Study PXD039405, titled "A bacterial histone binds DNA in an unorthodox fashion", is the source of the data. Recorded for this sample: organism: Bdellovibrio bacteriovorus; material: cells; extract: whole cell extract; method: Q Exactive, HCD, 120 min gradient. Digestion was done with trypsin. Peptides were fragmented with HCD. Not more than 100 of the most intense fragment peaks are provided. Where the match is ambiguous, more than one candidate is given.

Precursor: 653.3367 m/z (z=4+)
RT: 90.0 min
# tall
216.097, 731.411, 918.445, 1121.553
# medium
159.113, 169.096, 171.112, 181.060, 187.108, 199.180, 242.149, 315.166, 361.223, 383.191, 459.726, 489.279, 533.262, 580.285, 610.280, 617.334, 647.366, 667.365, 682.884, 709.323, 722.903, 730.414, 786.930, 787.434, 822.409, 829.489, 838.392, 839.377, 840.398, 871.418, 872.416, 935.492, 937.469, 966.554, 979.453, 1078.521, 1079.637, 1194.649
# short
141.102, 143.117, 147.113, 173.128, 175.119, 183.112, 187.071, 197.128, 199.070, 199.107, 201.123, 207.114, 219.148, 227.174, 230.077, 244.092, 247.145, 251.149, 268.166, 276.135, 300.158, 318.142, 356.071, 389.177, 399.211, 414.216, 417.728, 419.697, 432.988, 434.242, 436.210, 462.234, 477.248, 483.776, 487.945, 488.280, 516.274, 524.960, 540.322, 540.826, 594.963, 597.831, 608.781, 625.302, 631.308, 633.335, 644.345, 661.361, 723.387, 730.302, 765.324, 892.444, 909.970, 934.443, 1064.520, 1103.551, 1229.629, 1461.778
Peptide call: SQVFSTAADNQPAVDIHVLQGERK
Confidence: 99%
Lower-ranked matches: none
Elemental formula: C112H180N34O38
Monoisotopic mass: 2609.3198 Da
From protein: Chaperone protein DnaK (dnaK, Q6MNF8)
Residues: 415-438
Taxon: Bdellovibrio bacteriovorus
Residues the ladder does not order: S1-Q2, S5-A8, D9-Q11, G21-R23
Marked peaks: 147.113 = y1, 489.279 = y4, 617.334 = y5, 730.414 = y6, 829.489 = y7, 966.554 = y8, 483.776 = y8(2+), 1079.637 = y9, 540.322 = y9(2+), 1194.649 = y10, 597.831 = y10(2+), 647.366 = y11(2+), 682.884 = y12(2+), 731.411 = y13(2+), 487.945 = y13(3+), 909.970 = y16(2+), 216.097 = b2, 315.166 = b3, 462.234 = b4, 722.903 = y13-17(2+), 786.930 = y14-17(2+), 199.070 = b2-17, 434.242 = a4, 268.166 = internal PAV, 383.191 = internal PAVD, 633.335 = internal PAVDIH, 488.280 = y13(3+) M+1, 787.434 = y14-17(2+) M+1